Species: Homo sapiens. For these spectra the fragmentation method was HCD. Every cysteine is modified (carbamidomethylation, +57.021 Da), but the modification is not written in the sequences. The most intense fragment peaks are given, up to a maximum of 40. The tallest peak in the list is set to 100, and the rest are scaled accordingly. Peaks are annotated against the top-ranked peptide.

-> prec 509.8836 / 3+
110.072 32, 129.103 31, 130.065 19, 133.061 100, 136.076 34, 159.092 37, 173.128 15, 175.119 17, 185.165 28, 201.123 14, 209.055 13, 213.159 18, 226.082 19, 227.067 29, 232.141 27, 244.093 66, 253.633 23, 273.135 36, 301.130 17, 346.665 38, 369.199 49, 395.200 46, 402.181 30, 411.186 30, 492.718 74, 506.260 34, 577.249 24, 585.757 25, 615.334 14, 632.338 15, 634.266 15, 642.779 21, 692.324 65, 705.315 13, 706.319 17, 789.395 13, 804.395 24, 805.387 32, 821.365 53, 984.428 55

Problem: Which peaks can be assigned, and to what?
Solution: 175.12 y1; 232.14 y2; 369.20 y3; 506.26 y4; 253.63 y4^2; 692.32 y6; 346.67 y6^2; 821.37 y7; 411.19 y7^2; 984.43 y8; 492.72 y8^2; 585.76 y9^2; 642.78 y10^2; 244.09 b2; 402.18 y7-H2O^2; 577.25 y9-NH3^2; 634.27 y10-NH3^2; 226.08 b2-H2O; 227.07 b2-NH3; 273.14 int(NW-CO); 301.13 int(NW); 110.07 immonium H; 136.08 immonium Y; 159.09 immonium W

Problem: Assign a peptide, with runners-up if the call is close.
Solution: DQNWYEGEHHGR
Estimated probability: 0.99

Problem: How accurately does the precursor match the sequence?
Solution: The mass error is +0.2 ppm, as the calculated m/z is 509.8835.

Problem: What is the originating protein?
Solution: Sorbin and SH3 domain-containing protein 1 (SORBS1, Q9BX66), residues 827 to 838 (not unique: other genes encoding it, 1).

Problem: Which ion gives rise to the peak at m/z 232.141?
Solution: The identity of the m/z 232.141 peak is y2: the last 2 residues (GR), charge 1+.